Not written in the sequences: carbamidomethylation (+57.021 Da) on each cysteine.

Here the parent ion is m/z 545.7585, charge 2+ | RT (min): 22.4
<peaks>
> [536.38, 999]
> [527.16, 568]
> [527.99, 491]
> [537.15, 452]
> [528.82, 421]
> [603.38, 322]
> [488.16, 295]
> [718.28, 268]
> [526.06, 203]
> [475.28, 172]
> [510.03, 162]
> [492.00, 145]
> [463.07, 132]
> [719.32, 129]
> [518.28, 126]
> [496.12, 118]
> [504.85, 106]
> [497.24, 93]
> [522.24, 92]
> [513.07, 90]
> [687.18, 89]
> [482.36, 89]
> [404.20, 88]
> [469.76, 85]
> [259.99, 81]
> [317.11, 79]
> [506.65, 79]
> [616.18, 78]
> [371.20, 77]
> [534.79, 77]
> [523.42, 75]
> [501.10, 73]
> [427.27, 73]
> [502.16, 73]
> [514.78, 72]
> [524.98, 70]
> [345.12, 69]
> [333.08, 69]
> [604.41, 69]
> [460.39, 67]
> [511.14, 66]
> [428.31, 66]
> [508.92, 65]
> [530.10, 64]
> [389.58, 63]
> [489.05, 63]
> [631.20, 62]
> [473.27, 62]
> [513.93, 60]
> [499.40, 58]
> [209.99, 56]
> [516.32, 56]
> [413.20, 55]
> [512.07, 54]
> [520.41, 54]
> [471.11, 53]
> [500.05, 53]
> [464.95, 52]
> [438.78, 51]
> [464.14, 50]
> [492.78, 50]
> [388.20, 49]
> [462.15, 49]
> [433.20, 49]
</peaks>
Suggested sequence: SGDLDGASAAAR
Conf.: 0.80
Not ruled out: nothing close
Ion assignments:
536.38 prec-H2O(2+)
527.16 b6-H2O
603.38 y7
488.16 b5
718.28 y8
475.28 y5
719.32 y8 iso1
259.99 b3
317.11 y3
616.18 b7
371.20 y4-NH3
345.12 a4
604.41 y7 iso1
489.05 b5 iso1
388.20 y4

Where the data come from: Proteins were proteolysed with trypsin. The spectra were recorded with CID fragmentation. Fragment masses are of low resolution, good to about 0.5 m/z.